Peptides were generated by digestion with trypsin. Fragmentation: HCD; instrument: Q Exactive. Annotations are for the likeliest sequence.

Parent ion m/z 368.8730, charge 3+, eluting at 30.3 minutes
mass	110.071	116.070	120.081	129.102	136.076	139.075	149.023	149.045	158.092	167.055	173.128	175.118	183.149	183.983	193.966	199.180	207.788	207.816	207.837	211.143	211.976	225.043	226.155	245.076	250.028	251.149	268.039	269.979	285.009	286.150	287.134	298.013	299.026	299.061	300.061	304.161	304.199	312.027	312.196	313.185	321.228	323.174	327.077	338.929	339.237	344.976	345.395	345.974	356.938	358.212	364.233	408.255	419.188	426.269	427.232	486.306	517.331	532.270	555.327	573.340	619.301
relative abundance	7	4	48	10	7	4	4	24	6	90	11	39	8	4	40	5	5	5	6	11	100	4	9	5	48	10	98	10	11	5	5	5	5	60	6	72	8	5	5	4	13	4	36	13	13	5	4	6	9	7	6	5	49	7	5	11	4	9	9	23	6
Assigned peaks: 175.118 y1 +R, 304.161 y2 +E, 419.188 y3 +D, 532.270 y4 +L, 619.301 y5 +S, 226.155 b2 +KP, 339.237 b3 +L, 486.306 b4 +F, 573.340 b5 +S, 158.092 y1-17, 286.150 y2-18, 287.134 y2-17, 321.228 b3-18, 555.327 b5-18, 358.212 PLF internal, 120.081 Imm-F
Shortlist: {"KPLFSLDER": "confident, 99%"}
Mods: none | Elemental formula: C50H81N13O15 | Monoisotopic mass: 1103.5975 Da | Precursor error: -0.3 ppm | Cleavages seen: 7 of 8 | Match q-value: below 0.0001 | Precursor neutral mass: 1103.597 Da